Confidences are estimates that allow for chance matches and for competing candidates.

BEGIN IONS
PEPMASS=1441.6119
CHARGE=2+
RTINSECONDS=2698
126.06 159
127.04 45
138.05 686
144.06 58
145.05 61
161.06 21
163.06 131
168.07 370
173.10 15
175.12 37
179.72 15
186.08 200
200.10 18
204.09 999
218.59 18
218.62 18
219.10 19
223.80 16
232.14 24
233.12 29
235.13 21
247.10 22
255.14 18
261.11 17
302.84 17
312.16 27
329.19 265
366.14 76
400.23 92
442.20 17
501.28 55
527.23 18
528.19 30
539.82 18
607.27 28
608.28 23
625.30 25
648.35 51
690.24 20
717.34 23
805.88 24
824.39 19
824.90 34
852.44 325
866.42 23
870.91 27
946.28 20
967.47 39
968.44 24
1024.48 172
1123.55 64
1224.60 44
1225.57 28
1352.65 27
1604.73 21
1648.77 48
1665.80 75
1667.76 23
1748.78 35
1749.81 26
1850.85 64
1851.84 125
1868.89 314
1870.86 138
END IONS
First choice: QAN[Glycan:HexNAc2Hex5]QTVGDGFFTAPGR (strong, 90%)
Modified residues: an N-glycan of composition HexNAc2Hex5 on N3 | Chemical formula: C118H184N24O59 | Error: -1.5 ppm | Share of listed intensity explained: 74% | Bond coverage: 13 of 15 | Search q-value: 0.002 | Observed mass: 2881.209 Da
Labelled peaks:
ox HexNAc: 204.09
ox HexNAc fragment: 138.05
ox HexNAc-2H2O: 168.07
y8: 852.44
Y1: 1868.89
y3: 329.19
ox HexNAc-H2O: 186.08
y10: 1024.48
y4: 400.23
ox HexHexNAc: 366.14
Y0: 1665.80
y11: 1123.55
ox HexNAc fragment: 144.06
y5: 501.28
y6: 648.35
y12: 1224.60
y9: 967.47
y1: 175.12
ox Hex2HexNAc: 528.19
y3-NH3: 312.16
y13: 1352.65
b6-NH3: 625.30
y2: 232.14
b2: 200.10
b4: 442.20

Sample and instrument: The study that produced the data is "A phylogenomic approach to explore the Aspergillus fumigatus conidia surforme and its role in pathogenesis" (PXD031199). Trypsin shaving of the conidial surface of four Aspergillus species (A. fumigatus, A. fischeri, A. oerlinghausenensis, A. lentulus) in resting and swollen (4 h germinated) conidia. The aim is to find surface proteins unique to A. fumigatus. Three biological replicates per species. Sample details: material: conidial surface peptides (trypsin shaving); medium: potato dextrose agar. The enzyme used for digestion was trypsin. Instrument = Q Exactive HF.